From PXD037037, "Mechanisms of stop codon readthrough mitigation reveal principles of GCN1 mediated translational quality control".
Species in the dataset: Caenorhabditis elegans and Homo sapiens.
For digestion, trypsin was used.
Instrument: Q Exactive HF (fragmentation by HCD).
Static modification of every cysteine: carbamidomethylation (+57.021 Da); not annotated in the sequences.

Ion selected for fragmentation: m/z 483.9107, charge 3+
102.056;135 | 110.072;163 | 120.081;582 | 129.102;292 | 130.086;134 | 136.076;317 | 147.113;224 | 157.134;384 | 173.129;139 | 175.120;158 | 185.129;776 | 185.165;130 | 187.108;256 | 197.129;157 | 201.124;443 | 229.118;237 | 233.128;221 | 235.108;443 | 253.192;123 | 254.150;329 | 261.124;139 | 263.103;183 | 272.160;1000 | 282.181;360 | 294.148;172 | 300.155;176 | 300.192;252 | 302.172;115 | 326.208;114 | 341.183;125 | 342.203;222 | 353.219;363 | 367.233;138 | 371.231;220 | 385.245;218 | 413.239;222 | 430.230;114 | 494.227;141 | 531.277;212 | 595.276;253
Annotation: y(1)+ = 147.113, y(2)+ = 294.148, y(4)+ = 494.227, y(5)+ = 595.276, b(2)+ = 229.118, b(3)+ = 342.203, b(4)+ = 413.239, y(1)-H2O+ = 129.102, y(1)-NH3+ = 130.086, y(4)-CH4SO+ = 430.230, y(5)-CH4SO+ = 531.277, a(2)+ = 201.124, a(4)+ = 385.245, immonium E = 102.056
Interpretation: LDLAIDDVTAEM[+15.9949]K [0.99]
Modifications: oxidation on M12 | Monoisotopic mass: 1448.7069 Da | Precursor mass error: +2.3 ppm | Bond coverage: 7 of 12